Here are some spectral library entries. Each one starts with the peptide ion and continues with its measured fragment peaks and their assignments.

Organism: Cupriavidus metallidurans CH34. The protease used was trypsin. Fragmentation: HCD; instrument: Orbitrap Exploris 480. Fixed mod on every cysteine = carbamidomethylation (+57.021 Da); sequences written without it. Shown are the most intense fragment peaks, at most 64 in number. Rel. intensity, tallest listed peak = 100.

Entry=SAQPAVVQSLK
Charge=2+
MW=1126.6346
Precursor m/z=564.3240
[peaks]
120.0807[7]; 129.0660[4]; 129.1022[14] (y(1)-H2O);
130.0863[13] (y(1)-NH3); 131.0813[55] (a(2)); 136.0756[39];
141.1017[10] (int PA-CO); 143.1178[8]; 144.0804[7];
147.1125[11] (y(1)); 159.0763[52] (b(2)); 169.0972[20] (int PA);
175.1207[14]; 176.1028[15]; 185.0925[4];
199.1078[11]; 200.1029[9] (int AQ); 209.0919[4];
213.0865[9]; 216.0987[5] (int QS); 227.1018[11];
228.1344[4] (int VQ); 249.1591[16]; 260.1975[6] (y(2));
268.1656[22] (int PAV); 281.1253[5]; 287.1343[12] (b(3));
309.1203[7]; 327.1305[8]; 339.2403[5];
347.2279[8] (y(3)); 351.2020[11]; 367.2347[10] (int PAVV);
379.1963[9]; 380.1941[5]; 398.2013[8];
421.2602[13] (y(8)²⁺); 426.1965[16]; 433.2191[4];
450.2737[5]; 457.2783[5] (y(4)-H2O); 458.2621[9] (y(4)-NH3);
462.2280[5]; 475.2867[18] (y(4)); 476.2852[24] (y(9)-H2O²⁺);
478.2678[4]; 495.2935[9] (int PAVVQ); 517.2533[12];
574.3554[32] (y(5)); 582.3255[10] (int PAVVQS); 588.2911[19];
625.2914[19]; 673.4236[17] (y(6)); 701.3751[20];
730.4109[4]; 744.4586[20] (y(7)); 754.3356[14];
800.4408[5]; 801.4508[5]; 841.5139[100] (y(8));
851.3900[28]; 860.4216[6]; 952.5475[9] (y(9)-NH3);
1029.5671[5]
How sure: firm

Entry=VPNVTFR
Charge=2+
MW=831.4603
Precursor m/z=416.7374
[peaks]
104.0527[1]; 105.0658[1]; 112.0866[1] (Imm-R-NH3);
120.0806[6] (Imm-F); 128.1069[5]; 129.1018[2];
147.1127[1]; 157.1331[2]; 158.0923[4] (y(1)-NH3);
159.1128[1]; 169.1333[1] (a(2)); 173.1283[100];
175.1188[15] (y(1)); 185.1286[1]; 187.1076[2];
199.1803[5]; 201.1231[17]; 212.1033[3];
229.1295[6]; 233.1648[1]; 246.1541[2];
258.1439[2]; 270.1445[7]; 288.1547[6];
288.2016[1]; 305.1603[1] (y(2)-NH3); 322.1871[1] (y(2));
328.1960[1]; 345.2230[2]; 358.6886[1] (y(6)-NH3²⁺);
367.2029[5] (y(6)²⁺); 369.2148[2]; 389.2389[1];
423.2354[3] (y(3)); 432.2561[19]; 494.2699[1];
522.3043[3] (y(4)); 545.3404[8]; 573.3611[2];
574.3244[2]; 591.2894[1]; 602.3580[1];
608.3144[8]; 614.3636[3]; 615.3536[2];
619.3210[1] (y(5)-NH3); 632.3718[69]; 636.3453[8] (y(5));
649.3246[2]; 696.4029[1]; 720.3550[2];
721.3947[2]; 733.4005[4] (y(6))
How sure: firm

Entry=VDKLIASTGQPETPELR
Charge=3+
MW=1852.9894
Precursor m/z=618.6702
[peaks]
157.1335[4]; 158.0929[4] (y(1)-NH3); 159.0765[6];
167.0809[3]; 173.1285[7]; 175.1189[21] (y(1));
183.1126[6]; 185.0918[22]; 185.1284[3];
186.0874[5]; 199.1075[9]; 201.1232[76];
212.1025[12]; 213.0866[43]; 215.1040[3] (b(2));
226.1183[7]; 227.1017[13]; 227.1757[4];
229.1193[7]; 230.1153[3]; 288.2027[13] (y(2));
296.1242[14]; 314.1340[46]; 328.1502[7] (int PET);
338.1829[3]; 343.1984[4] (b(3)); 351.1657[6];
369.1780[3]; 392.1815[5]; 412.2219[5] (y(7)-H2O²⁺);
417.1806[6]; 421.2260[13] (y(7)²⁺); 427.1667[5];
433.7599[3]; 438.2711[3] (b(4)-H2O); 445.1763[4];
456.2836[7] (b(4)); 466.2385[4]; 495.2296[14];
497.2694[4] (y(4)-NH3); 504.2343[34]; 514.2986[22] (y(4));
546.2656[12]; 559.2855[3]; 563.2932[100];
569.3685[8] (b(5)); 571.3229[3]; 574.2946[6];
615.3458[26] (y(5)); 622.3146[6]; 640.4037[4] (b(6));
694.3347[24]; 706.3472[8]; 726.3786[3] (y(6)-H2O);
727.4247[3]; 744.3875[12] (y(6)); 795.3813[61];
821.3781[10]; 823.4172[4]; 841.4405[68] (y(7));
892.4122[17]; 910.4088[62]; 990.4440[3];
1007.4600[51]
How sure: firm

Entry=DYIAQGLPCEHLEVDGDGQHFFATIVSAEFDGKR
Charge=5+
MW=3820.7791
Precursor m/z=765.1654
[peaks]
279.0974[100] (b(2)); 286.1752[8] (int ATI); 294.1800[8];
299.1726[9] (int QGL); 355.1081[9]; 360.2345[34] (y(3));
373.1163[10]; 376.1903[8] (y(6)²⁺); 392.1815[33] (b(3));
428.2498[10]; 455.2270[14] (y(8)²⁺); 463.2205[10] (b(4));
475.2602[9] (y(4)); 504.3181[9]; 517.2635[13];
616.8243[9]; 622.3307[34] (y(5)); 623.3000[8];
737.8102[12]; 751.3755[27] (y(6)); 756.3876[9];
794.8994[9]; 811.3443[9]; 822.4179[29] (y(7));
823.4052[14]; 849.4568[8]; 855.4910[17];
885.3944[8]; 892.4577[9]; 893.4133[9];
909.4412[88] (y(8)); 920.3875[11]; 948.8467[14];
961.9103[11]; 962.4041[27]; 970.9120[10];
971.4204[16]; 989.0485[13]; 1005.9415[11];
1006.4652[8]; 1008.5167[34] (y(9)); 1018.4511[10] (b(9));
1021.1481[22] (y(27)³⁺); 1027.4526[9]; 1042.5142[9];
1046.9702[8]; 1047.4720[15]; 1047.9541[8];
1055.9686[13]; 1078.5071[13]; 1102.4896[9];
1104.0118[10]; 1104.5377[10]; 1111.4875[8];
1112.5183[8]; 1121.5775[14] (y(10)); 1146.5074[12];
1148.5420[8] (y(21)²⁺); 1214.0663[8]; 1222.6382[15] (y(11));
1293.6703[12] (y(12)); 1338.5757[8]; 1440.7441[12] (y(13));
1441.7393[13] (y(13) 13C)
How sure: firm